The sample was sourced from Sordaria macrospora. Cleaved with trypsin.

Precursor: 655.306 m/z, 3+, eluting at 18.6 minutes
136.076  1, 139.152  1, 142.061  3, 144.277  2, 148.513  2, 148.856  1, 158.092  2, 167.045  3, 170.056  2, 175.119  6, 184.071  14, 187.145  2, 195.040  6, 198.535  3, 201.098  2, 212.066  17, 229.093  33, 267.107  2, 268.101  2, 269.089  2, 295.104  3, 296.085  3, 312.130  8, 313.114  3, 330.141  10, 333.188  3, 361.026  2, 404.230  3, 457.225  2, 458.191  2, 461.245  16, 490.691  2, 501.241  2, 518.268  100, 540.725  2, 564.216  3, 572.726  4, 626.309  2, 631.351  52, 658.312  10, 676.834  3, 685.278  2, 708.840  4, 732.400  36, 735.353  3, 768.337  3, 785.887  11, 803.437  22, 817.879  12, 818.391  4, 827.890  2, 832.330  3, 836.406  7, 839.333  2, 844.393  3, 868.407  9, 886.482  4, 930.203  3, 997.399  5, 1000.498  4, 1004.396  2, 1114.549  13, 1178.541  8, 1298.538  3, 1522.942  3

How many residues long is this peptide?
Residues: 19.

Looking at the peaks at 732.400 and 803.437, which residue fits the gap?
The gap comes to 71.037. The residue that fits is alanine (A), residue mass 71.037.

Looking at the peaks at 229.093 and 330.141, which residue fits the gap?
Gap: 101.048 | Match: threonine (T) | Residue mass: 101.048

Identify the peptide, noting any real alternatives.
NNTFATHNNM(ox)ATLGGATGR (almost certain)

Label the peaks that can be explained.
* 175.119 = y1 +R
* 333.188 = y3 +TG
* 461.245 = y5 +GA
* 518.268 = y6 +G
* 631.351 = y7 +L
* 732.400 = y8 +T
* 803.437 = y9 +A
* 658.312 = y13(2+)
* 708.840 = y14(2+) +T
* 868.407 = y17(2+) +TFA
* 229.093 = b2 +NN
* 330.141 = b3 +T
* 158.092 = y1-NH3
* 501.241 = y6-NH3
* 626.309 = y13-CH4SO(2+)
* 676.834 = y14-CH4SO(2+)
* 735.353 = y15-H2O(2+)
* 212.066 = b2-NH3
* 312.130 = b3-H2O
* 313.114 = b3-NH3
* 768.337 = b7-H2O
* 572.726 = b10-NH3(2+)
* 201.098 = a2